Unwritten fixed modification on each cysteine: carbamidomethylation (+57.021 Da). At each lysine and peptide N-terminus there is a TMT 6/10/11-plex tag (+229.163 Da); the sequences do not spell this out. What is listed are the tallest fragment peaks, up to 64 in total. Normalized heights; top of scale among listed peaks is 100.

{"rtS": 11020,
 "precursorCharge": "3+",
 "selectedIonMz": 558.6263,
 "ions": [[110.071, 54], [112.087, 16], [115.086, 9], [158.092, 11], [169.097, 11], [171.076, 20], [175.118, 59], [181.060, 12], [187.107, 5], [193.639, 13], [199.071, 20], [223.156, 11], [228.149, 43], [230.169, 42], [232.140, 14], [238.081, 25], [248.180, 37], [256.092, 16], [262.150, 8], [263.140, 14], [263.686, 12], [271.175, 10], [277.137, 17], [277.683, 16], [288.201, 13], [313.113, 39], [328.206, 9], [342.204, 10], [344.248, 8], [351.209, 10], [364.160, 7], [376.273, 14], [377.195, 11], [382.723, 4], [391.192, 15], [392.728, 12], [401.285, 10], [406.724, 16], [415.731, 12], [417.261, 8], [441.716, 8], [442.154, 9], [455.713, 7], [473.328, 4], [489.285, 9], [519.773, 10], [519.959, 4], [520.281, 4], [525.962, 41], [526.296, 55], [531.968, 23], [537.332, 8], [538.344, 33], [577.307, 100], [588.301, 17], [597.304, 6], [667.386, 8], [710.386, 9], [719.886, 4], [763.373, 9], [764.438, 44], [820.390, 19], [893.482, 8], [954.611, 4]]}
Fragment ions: y1 +R (175.12) | y2 +L (288.20) | y3 +I (401.29) | y4 +H (538.34) | y5 +E (667.39) | y6 +P (764.44) | y6²⁺ (382.72) | y7 +E (893.48) | b1²⁺ +R (193.64) | b2²⁺ +S(ph) (277.14) | b4²⁺ +VE (391.19) | b5²⁺ +E (455.71) | y1-NH3 (158.09) | y2-NH3 (271.18) | b2-H3PO4²⁺ (228.15) | b3-H3PO4²⁺ (277.68) | b4-H2O (763.37) | b4-H3PO4²⁺ (342.20) | b5-H3PO4²⁺ (406.72) | b7-H3PO4²⁺ (519.77) | b8-H3PO4²⁺ (588.30) | prec-H3PO4³⁺ (525.96) | internal PEH (364.16) | immonium H (110.07) | immonium R-NH3 (112.09) | tag ion (230.17) | prec-H3PO4³⁺ 13C (526.30)
Candidate: RS(ph)VEEPEHILR (confident)
Modifications: phosphorylation on S2
Matched intensity: 52%
Cleavages seen: 9 of 10
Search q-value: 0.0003
From protein: Uncharacterized protein (CHLRE_12g522200v5, A0A2K3D479)
Protein positions: 682-692
Species: Chlamydomonas reinhardtii
Neutral mass: 1672.857 Da
Residues whose order the peaks leave open: V3-E4

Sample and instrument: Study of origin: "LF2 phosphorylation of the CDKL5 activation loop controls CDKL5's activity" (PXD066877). Sample from Chlamydomonas reinhardtii. The sample: method: TMT 6-plex, Q Exactive Plus. Protein cleavage by trypsin. Frag. method: HCD.